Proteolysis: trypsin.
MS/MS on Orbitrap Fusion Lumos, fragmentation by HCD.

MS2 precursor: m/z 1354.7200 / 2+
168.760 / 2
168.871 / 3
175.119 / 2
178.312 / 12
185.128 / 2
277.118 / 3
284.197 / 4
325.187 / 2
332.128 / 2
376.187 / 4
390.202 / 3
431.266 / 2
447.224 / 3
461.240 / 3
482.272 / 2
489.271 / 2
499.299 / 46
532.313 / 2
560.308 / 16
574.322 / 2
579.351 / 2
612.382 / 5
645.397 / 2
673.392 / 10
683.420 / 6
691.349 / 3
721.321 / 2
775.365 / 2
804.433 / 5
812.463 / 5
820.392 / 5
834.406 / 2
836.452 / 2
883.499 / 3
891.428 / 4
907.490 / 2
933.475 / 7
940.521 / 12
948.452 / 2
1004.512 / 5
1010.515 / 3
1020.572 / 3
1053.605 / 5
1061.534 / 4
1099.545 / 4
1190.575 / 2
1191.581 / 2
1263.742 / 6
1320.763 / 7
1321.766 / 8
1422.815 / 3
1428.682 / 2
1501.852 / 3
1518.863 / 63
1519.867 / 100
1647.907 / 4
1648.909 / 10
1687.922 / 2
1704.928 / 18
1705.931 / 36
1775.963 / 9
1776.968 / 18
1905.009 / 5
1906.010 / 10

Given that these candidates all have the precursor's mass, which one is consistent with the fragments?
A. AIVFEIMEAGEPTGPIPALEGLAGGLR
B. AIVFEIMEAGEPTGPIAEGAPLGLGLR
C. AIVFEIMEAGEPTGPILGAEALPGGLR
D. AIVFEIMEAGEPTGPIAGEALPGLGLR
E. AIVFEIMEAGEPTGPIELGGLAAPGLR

Choice C (AIVFEIMEAGEPTGPILGAEALPGGLR).

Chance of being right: 99%
Peak labels: 175.119 = y1 | 185.128 = b2 | 277.118 = internal FE | 284.197 = b3 | 325.187 = internal LPGG | 332.128 = internal MEA | 376.187 = internal VFE | 390.202 = internal FEI | 431.266 = b4 | 482.272 = y5-NH3 | 489.271 = internal IVFE | 499.299 = y5 | 532.313 = a5 | 560.308 = b5 | 579.351 = internal PTGPIL | 612.382 = y6 | 645.397 = a6 | 673.392 = b6 | 683.420 = y7 | 804.433 = b7 | 812.463 = y8 | 883.499 = y9 | 933.475 = b8 | 940.521 = y10 | 1004.512 = b9 | 1053.605 = y11 | 1061.534 = b10 | 1190.575 = b11 | 1191.581 = b11 isotope | 1263.742 = y13 | 1320.763 = y14 | 1321.766 = y14 isotope | 1518.863 = y16 | 1519.867 = y16 isotope | 1647.907 = y17 | 1704.928 = y18 | 1705.931 = y18 isotope | 1775.963 = y19 | 1776.968 = y19 isotope | 1905.009 = y20 | 1906.010 = y20 isotope